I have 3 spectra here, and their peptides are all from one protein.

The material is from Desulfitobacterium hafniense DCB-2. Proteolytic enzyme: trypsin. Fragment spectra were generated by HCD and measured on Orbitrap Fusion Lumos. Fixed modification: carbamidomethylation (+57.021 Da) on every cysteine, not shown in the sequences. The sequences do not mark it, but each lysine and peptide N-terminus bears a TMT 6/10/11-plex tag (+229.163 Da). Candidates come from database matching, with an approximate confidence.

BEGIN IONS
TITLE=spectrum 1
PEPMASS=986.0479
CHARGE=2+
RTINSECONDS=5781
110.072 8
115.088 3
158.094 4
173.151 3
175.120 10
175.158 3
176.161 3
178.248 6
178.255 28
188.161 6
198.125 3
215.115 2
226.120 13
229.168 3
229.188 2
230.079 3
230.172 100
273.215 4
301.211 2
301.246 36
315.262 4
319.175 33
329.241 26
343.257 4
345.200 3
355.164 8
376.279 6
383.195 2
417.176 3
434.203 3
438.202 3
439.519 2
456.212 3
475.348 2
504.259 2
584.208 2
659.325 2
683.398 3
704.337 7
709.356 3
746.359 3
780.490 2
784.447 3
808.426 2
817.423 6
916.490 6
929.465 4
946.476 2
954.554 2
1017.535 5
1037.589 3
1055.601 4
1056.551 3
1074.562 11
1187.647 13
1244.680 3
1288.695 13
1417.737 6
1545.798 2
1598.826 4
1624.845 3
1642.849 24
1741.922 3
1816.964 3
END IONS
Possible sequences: {"VPQETLGTVLGVNDSGR": 0.99}
Marked peaks: 158.09 (y1-NH3+); 175.12 (y1+); 198.13 (int PQ-CO); 215.12 (y2-NH3+); 226.12 (int PQ); 230.08 (int ND); 230.17 (whole tag); 301.25 (a1+); 319.18 (y3+); 329.24 (b1+); 355.16 (int PQE); 417.18 (y4-NH3+); 434.20 (y4+); 456.21 (int PQET); 683.40 (b4+); 704.34 (y7+); 784.45 (b5+); 817.42 (y8+); 916.49 (y9+); 954.55 (b7+); 1017.54 (y10+); 1037.59 (b8-H2O+); 1055.60 (b8+); 1056.55 (y11-H2O+); 1074.56 (y11+); 1187.65 (y12+); 1288.70 (y13+); 1417.74 (y14+); 1545.80 (y15+); 1624.85 (y16-H2O+); 1642.85 (y16+)

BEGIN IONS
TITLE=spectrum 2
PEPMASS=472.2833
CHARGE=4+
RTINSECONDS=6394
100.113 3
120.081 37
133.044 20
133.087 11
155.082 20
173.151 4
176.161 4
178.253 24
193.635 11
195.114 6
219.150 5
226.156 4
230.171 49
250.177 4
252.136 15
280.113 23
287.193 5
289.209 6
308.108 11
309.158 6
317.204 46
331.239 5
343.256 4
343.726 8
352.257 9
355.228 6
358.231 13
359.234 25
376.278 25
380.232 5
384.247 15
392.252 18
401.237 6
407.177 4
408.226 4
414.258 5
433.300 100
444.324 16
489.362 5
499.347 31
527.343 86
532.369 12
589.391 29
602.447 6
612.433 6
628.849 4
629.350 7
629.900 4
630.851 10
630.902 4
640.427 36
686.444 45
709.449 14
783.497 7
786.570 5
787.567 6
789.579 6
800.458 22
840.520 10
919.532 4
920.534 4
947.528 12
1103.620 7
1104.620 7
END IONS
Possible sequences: {"SPIICFVGPPGVGK": 0.99}
Marked peaks: 120.08 (immonium F); 133.04 (immonium C(cam)); 155.08 (int GP); 195.11 (int PP); 230.17 (whole tag); 252.14 (int GPP); 280.11 (int CF-CO); 289.21 (a1+); 308.11 (int CF); 309.16 (int GPPG); 317.20 (b1+); 343.73 (y5++); 376.28 (y1+); 392.25 (y6++); 407.18 (int CFV); 408.23 (int PPGVG); 414.26 (b2+); 433.30 (y2+); 499.35 (a3+); 527.34 (b3+); 532.37 (y3+); 589.39 (y4+); 612.43 (a4+); 640.43 (b4+); 686.44 (y5+); 783.50 (y6+); 800.46 (b5+); 840.52 (y7+); 919.53 (a6+); 920.53 (a6+ isotope); 947.53 (b6+); 1103.62 (b8+); 1104.62 (b8+ isotope)

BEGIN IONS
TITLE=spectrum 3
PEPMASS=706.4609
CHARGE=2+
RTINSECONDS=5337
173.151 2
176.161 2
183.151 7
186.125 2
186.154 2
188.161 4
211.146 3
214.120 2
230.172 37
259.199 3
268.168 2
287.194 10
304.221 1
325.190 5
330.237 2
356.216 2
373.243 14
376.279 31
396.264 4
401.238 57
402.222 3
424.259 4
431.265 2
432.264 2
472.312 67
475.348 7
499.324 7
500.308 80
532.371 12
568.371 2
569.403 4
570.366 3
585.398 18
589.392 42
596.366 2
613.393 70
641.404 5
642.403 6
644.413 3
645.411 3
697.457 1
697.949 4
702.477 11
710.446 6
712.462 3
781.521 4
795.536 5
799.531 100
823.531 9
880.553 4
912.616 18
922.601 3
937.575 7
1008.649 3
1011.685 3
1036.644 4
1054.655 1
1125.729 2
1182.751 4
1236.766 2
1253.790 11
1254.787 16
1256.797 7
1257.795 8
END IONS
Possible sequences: {"GNVLPIGGVK": 0.99}
Marked peaks: 183.15 (int LP-CO); 186.13 (int NV-CO); 211.15 (int LP); 214.12 (int NV); 230.17 (whole tag); 259.20 (a1+); 268.17 (int PIG); 287.19 (b1+); 325.19 (int PIGG); 373.24 (a2+); 376.28 (y1+); 401.24 (b2+); 424.26 (int NVLP); 472.31 (a3+); 475.35 (y2+); 500.31 (b3+); 532.37 (y3+); 585.40 (a4+); 589.39 (y4+); 596.37 (b4-NH3+); 613.39 (b4+); 697.46 (prec-H2O++); 697.95 (prec-NH3++); 702.48 (y5+); 710.45 (b5+); 795.54 (a6+); 799.53 (y6+); 823.53 (b6+); 880.55 (b7+); 912.62 (y7+); 937.58 (b8+); 1008.65 (a9+); 1011.69 (y8+); 1036.64 (b9+); 1125.73 (y9+)

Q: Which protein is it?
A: Lon protease (lon, B8FVH1).

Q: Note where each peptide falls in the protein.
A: VPQETLGTVLGVNDSGR (145-161), SPIICFVGPPGVGK (346-359), GNVLPIGGVK (708-717).

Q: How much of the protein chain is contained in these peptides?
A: 41 of 804 residues; coverage 5%.